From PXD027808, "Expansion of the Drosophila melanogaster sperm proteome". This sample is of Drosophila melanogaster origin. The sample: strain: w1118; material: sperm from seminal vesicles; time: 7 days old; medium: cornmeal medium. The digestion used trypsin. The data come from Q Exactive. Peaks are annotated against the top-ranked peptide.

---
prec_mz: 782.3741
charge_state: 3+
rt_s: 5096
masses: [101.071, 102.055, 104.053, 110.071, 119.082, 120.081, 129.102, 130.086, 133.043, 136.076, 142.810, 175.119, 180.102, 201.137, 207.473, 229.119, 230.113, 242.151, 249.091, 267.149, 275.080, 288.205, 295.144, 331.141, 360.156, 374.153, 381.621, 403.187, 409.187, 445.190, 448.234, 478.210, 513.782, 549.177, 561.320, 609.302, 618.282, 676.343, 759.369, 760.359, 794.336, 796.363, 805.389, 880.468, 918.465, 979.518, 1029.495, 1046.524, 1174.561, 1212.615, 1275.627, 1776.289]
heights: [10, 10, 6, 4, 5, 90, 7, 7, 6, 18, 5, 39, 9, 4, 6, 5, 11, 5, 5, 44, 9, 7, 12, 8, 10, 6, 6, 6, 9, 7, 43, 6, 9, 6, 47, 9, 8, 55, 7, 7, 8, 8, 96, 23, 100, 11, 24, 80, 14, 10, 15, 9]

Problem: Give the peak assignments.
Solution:
m/z 175.12: y1 +R
m/z 288.21: y2 +I
m/z 448.23: y3 +C(cam)
m/z 561.32: y4 +I
m/z 676.34: y5 +D
m/z 805.39: y6 +E
m/z 918.47: y7 +L
m/z 1046.52: y8 +Q
m/z 1275.63: y10 +TQ
m/z 295.14: b2 +FF
m/z 409.19: b3 +N
m/z 1029.50: y8-NH3
m/z 759.37: y12-H2O++
m/z 267.15: a2
m/z 229.12: int. DI
m/z 230.11: int. TQ
m/z 242.15: int. QL
m/z 249.09: int. M(ox)T
m/z 275.08: int. NC(cam)
m/z 331.14: int. C(cam)VA
m/z 445.19: int. NC(cam)VA
m/z 101.07: Q immonium
m/z 102.06: E immonium
m/z 104.05: M immonium
m/z 120.08: F immonium
m/z 133.04: C(cam) immonium

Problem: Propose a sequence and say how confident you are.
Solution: FFNC(cam)VAALM(ox)TQQLEDIC(cam)IR - 99%

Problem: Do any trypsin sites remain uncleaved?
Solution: No missed sites.

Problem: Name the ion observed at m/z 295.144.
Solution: m/z 295.144 is b2: the first 2 residues (FF), charge 1+.

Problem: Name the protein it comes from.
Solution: Dynein axonemal heavy chain 7 (Dhc36C, A0A6H2EJG3), residues 354 to 372.